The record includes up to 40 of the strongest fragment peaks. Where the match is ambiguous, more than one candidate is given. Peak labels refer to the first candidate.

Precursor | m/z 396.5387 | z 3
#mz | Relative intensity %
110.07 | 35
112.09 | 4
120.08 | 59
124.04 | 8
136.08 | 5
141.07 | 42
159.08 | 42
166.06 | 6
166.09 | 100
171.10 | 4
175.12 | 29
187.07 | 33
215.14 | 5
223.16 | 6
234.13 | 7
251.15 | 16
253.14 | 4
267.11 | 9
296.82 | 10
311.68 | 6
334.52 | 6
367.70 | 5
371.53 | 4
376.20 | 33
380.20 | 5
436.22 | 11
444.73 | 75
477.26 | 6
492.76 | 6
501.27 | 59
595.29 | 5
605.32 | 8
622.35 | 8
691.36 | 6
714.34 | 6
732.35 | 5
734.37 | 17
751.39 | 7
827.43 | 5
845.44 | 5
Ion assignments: 175.12 [y1+]; 622.35 [y4+]; 311.68 [y4++]; 751.39 [y5+]; 376.20 [y5++]; 444.73 [y6++]; 296.82 [y6+++]; 501.27 [y7++]; 334.52 [y7+++]; 187.07 [b2+]; 477.26 [y3-NH3+]; 605.32 [y4-NH3+]; 734.37 [y5-NH3+]; 436.22 [y6-NH3++]; 492.76 [y7-NH3++]; 159.08 [a2+]; 223.16 [internal LH-CO]; 251.15 [internal LH]; 267.11 [internal HE]; 380.20 [internal ELH]; 110.07 [immonium H]; 112.09 [immonium R-NH3]; 136.08 [immonium Y]
Candidate peptides:
  GELHEQYRR (confidence 99%)
Chemical formula: C50H78N18O16; Calculated mass: 1186.5843 Da; Matched intensity: 61%; Bonds covered: 5 of 8; Protein match: Dedicator of cytokinesis protein 8 (DOCK8, Q8NF50); Location: 1907-1915; Measured neutral mass: 1186.594 Da

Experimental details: The sample analysed here came from Homo sapiens. The proteins had been digested by trypsin. Frag. method: HCD.